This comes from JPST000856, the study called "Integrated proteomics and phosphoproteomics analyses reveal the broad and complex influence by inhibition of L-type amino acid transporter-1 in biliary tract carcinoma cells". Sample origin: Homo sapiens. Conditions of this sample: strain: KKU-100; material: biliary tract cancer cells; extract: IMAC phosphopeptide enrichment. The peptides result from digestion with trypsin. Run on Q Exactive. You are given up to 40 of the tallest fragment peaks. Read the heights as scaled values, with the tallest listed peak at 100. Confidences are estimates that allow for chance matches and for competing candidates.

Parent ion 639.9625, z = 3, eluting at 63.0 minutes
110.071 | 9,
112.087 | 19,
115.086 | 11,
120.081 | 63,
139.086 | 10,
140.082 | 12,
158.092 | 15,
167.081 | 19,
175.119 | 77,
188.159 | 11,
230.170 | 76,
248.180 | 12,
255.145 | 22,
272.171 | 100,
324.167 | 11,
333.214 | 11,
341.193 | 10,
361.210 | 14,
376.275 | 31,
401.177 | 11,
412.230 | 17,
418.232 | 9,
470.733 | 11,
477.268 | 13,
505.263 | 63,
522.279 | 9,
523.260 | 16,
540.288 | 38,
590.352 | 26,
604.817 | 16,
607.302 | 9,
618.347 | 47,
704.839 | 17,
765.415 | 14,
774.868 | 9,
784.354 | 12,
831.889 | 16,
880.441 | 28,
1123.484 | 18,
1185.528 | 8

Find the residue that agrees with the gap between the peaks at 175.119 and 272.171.
The peaks are 97.052 apart, matching proline (P) with residue mass 97.053.

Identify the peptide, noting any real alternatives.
{"(+229.16)-MGSIFDREDQAS(+79.97)PR": "confident, 99%"}

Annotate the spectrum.
y1 = 175.119, y2 = 272.171, b1 = 361.210, b2 = 418.232, b3 = 505.263, b4 = 618.347, b5 = 765.415, b6 = 880.441, b10^2 = 704.839, y1-NH3 = 158.092, y2-NH3 = 255.145, y3-H3PO4 = 341.193, y4-H3PO4 = 412.230, y5-H3PO4 = 540.288, y7-H3PO4 = 784.354, y8-H3PO4^2 = 470.733, b12-H3PO4^2 = 774.868, a1 = 333.214, a3 = 477.268, a4 = 590.352, parent-H3PO4^3 = 607.302, DRE internal = 401.177, imm. R-NH3 = 112.087, imm. F = 120.081, whole tag = 230.170

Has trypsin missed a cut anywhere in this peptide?
1 missed: after R7.

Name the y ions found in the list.
y1 and y2.

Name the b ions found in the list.
b1, b2, b3, b4, b5, b6 and b10.